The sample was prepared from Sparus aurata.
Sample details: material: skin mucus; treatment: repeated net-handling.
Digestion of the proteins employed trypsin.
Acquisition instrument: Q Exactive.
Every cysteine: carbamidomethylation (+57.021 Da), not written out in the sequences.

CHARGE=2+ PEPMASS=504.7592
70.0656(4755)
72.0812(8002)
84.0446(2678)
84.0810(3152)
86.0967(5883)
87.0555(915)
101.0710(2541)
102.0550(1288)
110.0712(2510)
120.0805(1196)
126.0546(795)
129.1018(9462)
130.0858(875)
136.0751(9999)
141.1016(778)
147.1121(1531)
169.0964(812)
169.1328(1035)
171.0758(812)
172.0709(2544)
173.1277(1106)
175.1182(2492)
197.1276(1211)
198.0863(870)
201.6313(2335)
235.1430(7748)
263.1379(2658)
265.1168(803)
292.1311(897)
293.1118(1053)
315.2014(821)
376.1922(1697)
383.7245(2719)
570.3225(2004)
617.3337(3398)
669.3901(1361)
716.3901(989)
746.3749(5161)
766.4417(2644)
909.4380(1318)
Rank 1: VYELQSNR, 99%
Molecular formula: C43H69N13O15
Error: +0.2 ppm
Matched intensity: 55%
Bonds covered: 5 of 7
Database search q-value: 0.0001
Taxon: Sparus aurata
Neutral mass: 1007.504 Da
Peaks accounted for: 72.0812 (immonium V); 84.0446 (immonium E-H2O); 86.0967 (immonium L/I); 87.0555 (immonium N); 101.0710 (immonium Q); 102.0550 (immonium E); 136.0751 (immonium Y); 175.1182 (y1); 235.1430 (a2); 263.1379 (b2); 265.1168 (internal YE-CO); 293.1118 (internal YE); 376.1922 (y3); 617.3337 (y5); 746.3749 (y6); 909.4380 (y7)